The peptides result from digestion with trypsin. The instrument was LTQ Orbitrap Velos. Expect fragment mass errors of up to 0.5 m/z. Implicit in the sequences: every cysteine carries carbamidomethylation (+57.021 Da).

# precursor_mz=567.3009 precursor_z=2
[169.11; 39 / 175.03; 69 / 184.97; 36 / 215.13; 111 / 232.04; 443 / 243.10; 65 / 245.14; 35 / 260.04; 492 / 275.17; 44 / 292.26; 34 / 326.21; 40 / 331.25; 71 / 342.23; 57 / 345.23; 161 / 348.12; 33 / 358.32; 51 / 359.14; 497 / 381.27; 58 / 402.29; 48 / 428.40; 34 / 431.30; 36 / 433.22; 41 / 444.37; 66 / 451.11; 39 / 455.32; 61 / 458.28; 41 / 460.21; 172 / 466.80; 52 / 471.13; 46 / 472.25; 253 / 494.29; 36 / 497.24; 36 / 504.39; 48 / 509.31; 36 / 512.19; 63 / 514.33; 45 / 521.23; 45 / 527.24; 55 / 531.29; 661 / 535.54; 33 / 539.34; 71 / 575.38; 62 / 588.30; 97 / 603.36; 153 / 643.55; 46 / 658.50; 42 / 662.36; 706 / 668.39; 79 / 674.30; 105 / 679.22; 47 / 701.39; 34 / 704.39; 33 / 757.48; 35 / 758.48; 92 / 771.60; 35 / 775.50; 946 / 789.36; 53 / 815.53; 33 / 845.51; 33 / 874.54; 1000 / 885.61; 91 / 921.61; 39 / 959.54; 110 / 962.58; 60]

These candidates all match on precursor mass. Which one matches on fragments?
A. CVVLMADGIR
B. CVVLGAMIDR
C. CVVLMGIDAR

A: CVVLMADGIR. Counting the matched b and y ions gives 15 for A, 9 for B and 11 for C.

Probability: 99%
Fragment ions: y1 at 175.03, a2 at 232.04, b2 at 260.04, a3 at 331.25, y3 at 345.23, b3 at 359.14, y4 at 460.21, b4 at 472.25, y5-NH3 at 514.33, y5 at 531.29, b5 at 603.36, y6 at 662.36, b6 at 674.30, y7-H2O at 757.48, y7-NH3 at 758.48, y7 at 775.50, b7 at 789.36, y8 at 874.54, b9 at 959.54